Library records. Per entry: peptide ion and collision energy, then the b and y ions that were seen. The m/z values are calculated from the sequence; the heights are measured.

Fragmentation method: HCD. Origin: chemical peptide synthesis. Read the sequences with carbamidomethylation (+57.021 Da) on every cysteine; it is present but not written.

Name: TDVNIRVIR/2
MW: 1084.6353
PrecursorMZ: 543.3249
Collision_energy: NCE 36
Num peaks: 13
175.119 26 y1
217.082 22 b2
288.203 2 y2
316.150 3 b3
328.732 3 y5++
385.753 3 y6++
387.271 8 y3
430.193 3 b4
435.288 100 y7++
492.801 3 y8++
699.378 5 b6
798.447 5 b7
911.531 7 b8

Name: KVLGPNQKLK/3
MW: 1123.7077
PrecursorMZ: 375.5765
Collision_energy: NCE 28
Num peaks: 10
147.113 100 y1
260.197 29 y2
364.227 87 y6++
388.292 46 y3
392.737 63 y7++
398.276 75 b4
449.279 58 y8++
498.814 25 y9++
630.393 29 y5
784.468 71 y7

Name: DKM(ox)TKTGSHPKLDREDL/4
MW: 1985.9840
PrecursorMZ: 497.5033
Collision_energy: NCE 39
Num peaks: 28
132.102 16 y1
244.129 28 b2
247.129 4 y2
329.182 3 y8+++
380.695 1 y6++
391.165 4 b3
403.879 2 y10+++
444.743 18 y7++
492.212 6 b4
493.269 68 y8++
499.267 4 y13+++
501.737 7 b9++
532.273 25 y4
561.799 9 y9++
581.961 7 y15+++
605.315 5 y10++
614.311 2 b11++
619.304 8 b16+++
624.660 3 y16+++
633.826 27 y11++
647.299 53 y5
684.349 54 y12++
748.397 7 y13++
760.384 100 y6
798.921 4 y14++
872.438 15 y15++
888.479 39 y7
985.531 67 y8

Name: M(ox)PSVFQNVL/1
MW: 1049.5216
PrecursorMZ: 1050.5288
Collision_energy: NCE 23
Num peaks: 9
431.196 11 b4
473.272 9 y4
578.264 19 b5
620.340 12 y5
706.323 24 b6
719.409 6 y6
806.441 10 y7
820.366 29 b7
919.434 100 b8

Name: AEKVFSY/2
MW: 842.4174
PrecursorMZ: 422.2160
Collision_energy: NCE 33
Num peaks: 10
182.081 100 y1
201.087 20 b2
269.113 43 y2
329.182 5 b3
416.182 6 y3
428.250 22 b4
575.319 14 b5
643.345 41 y5
662.351 15 b6
772.388 13 y6

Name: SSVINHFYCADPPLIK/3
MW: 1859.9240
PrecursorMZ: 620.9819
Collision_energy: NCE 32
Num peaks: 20
147.113 5 y1
175.071 9 b2
260.197 4 y2
274.140 3 b3
284.197 4 y5++
470.334 8 y4
567.386 100 y5
638.326 2 b6
680.840 3 y11++
682.413 2 y6
737.861 3 y12++
753.451 3 y7
785.394 4 b7
794.403 2 y13++
843.937 3 y14++
913.481 6 y8
948.457 4 b8
1076.544 5 y9
1223.613 5 y10
1294.552 2 b11

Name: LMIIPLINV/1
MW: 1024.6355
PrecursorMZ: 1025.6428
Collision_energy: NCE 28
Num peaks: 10
232.129 6 y2
245.132 31 b2
345.213 11 y3
358.216 56 b3
471.300 10 b4
555.350 100 y5
568.353 26 b5
668.434 9 y6
681.437 23 b6
794.521 9 b7

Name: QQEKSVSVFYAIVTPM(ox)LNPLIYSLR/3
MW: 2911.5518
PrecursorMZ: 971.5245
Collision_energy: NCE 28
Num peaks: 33
175.119 8 y1
257.124 3 b2
288.203 3 y2
375.235 8 y3
386.167 5 b3
443.735 2 b8++
517.269 10 b9++
538.298 31 y4
598.801 22 b10++
601.294 3 b5
634.320 47 b11++
651.382 9 y5
666.871 57 y11++
690.862 13 b12++
700.362 6 b6
717.395 20 y12++
787.394 3 b7
790.920 7 b14++
861.519 47 y7
886.463 8 b8
975.562 21 y8
1033.531 10 b9
1088.646 15 y9
1196.595 5 b10
1235.682 6 y10
1267.632 15 b11
1332.734 100 y11
1380.716 7 b12
1433.782 39 y12
1479.784 3 b13
1532.850 14 y13
1580.832 3 b14
1645.935 5 y14

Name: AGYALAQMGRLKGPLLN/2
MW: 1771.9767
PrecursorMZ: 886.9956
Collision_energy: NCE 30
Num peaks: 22
133.061 24 y1
246.145 32 y2
292.129 68 b3
363.166 100 b4
456.282 44 y4
476.250 47 b5
510.258 28 b10++
513.303 68 y5
547.287 31 b6
675.346 18 b7
705.916 16 y13++
707.885 16 b14++
820.969 40 b16++
967.605 57 y9
1019.509 25 b10
1098.645 25 y10
1132.593 29 b11
1226.704 40 y11
1260.688 79 b12
1297.741 62 y12
1317.710 22 b13
1410.825 19 y13

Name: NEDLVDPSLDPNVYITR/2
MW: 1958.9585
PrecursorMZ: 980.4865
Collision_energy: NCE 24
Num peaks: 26
175.119 1 y1
244.093 14 b2
276.167 3 y2
359.120 30 b3
389.251 3 y3
472.204 42 b4
552.314 8 y4
571.272 22 b5
637.841 9 y11++
686.299 26 b6
695.354 5 y12++
801.430 2 y14++
858.944 1 y15++
862.478 34 y7
870.384 1 b8
977.505 14 y8
983.468 4 b9
1090.589 5 y9
1098.495 4 b10
1177.621 5 y10
1274.674 100 y11
1389.701 64 y12
1408.659 2 b13
1488.769 19 y13
1601.853 3 y14
1716.880 2 y15

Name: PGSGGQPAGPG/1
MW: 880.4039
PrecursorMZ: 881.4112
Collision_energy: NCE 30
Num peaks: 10
173.092 10 y2
230.114 20 y3
242.114 6 b3
299.135 6 b4
301.151 6 y4
398.203 100 y5
484.215 94 b6
581.268 9 b7
652.305 35 b8
709.326 36 b9

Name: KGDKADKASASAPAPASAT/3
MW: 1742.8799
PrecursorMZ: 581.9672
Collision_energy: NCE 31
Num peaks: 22
120.066 19 y1
186.124 1 b2
191.103 11 y2
278.135 3 y3
301.151 2 b3
407.725 2 b8++
429.246 1 b4
446.225 9 y5
451.241 2 b9++
486.759 5 b10++
530.275 4 b11++
565.794 21 b12++
614.314 8 y7
615.310 4 b6
649.839 100 b14++
685.352 1 y8
698.365 3 b15++
733.884 19 b16++
777.400 12 b17++
812.918 5 b18++
1130.580 4 b12
1298.670 2 b14

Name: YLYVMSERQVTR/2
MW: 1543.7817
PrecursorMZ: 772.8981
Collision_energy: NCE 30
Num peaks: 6
175.119 100 y1
277.155 100 b2
440.218 67 b3
634.824 33 y10++
659.395 33 y5
1370.677 67 b11

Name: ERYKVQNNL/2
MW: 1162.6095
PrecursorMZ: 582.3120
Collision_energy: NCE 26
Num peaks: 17
132.102 4 y1
246.145 25 y2
286.151 16 b2
360.188 28 y3
402.722 7 b6++
449.214 9 b3
459.743 39 b7++
488.246 30 y4
516.765 100 b8++
517.791 60 y8++
577.309 44 b4
587.315 11 y5
676.378 75 b5
715.410 7 y6
804.436 74 b6
878.473 12 y7
918.479 35 b7